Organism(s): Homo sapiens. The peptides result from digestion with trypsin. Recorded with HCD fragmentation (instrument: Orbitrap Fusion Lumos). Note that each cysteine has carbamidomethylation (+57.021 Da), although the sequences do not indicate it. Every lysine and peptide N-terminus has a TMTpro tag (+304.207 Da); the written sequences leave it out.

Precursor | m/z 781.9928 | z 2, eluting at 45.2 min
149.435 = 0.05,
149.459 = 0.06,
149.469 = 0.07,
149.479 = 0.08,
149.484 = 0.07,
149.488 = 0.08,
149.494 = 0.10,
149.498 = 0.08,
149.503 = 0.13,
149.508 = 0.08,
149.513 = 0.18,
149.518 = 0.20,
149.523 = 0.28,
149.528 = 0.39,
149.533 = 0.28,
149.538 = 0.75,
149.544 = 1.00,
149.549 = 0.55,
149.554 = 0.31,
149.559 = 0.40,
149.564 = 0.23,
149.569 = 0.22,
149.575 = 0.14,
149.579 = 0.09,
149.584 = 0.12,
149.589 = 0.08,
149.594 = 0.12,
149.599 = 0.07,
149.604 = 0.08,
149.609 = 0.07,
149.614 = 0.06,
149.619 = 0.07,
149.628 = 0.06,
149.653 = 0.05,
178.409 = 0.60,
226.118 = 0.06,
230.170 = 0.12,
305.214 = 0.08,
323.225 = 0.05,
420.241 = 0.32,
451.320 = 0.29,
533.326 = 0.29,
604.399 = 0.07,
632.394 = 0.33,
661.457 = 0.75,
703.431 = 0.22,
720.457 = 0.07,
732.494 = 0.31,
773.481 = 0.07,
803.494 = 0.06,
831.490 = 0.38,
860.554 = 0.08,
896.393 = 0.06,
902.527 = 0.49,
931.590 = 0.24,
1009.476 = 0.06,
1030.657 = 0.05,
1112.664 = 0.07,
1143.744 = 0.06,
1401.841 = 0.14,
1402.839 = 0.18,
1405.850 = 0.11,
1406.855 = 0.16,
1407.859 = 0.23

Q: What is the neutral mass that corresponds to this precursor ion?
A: Multiplying (m/z − 1.00728) by 2 gives a neutral mass of 1561.971 Da.

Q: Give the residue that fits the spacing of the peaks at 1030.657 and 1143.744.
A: The observed gap, 113.087, agrees with the residue mass of leucine or isoleucine (L/I), 113.084.

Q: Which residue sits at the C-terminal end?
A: Lysine, symbol K.

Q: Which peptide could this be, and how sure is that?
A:
1. DLVAQAPLK: high

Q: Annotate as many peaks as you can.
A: y3 = 661.457; b6 = 902.527; b5 = 831.490; b3 = 632.394; b1 = 420.241; y4 = 732.494; y1 = 451.320; b2 = 533.326; y6 = 931.590; b4 = 703.431; y5 = 860.554; intact tag = 305.214; a3 = 604.399; b8 = 1112.664; parent-NH3(2+) = 773.481; y8 = 1143.744; a5 = 803.494; y7 = 1030.657

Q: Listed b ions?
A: b1, b2, b3, b4, b5, b6 and b8.

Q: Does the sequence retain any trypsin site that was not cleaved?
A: Missed sites: 0.

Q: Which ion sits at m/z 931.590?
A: The peak at m/z 931.590 is the ion y6, which here means the last 6 residues (AQAPLK), charge 1+.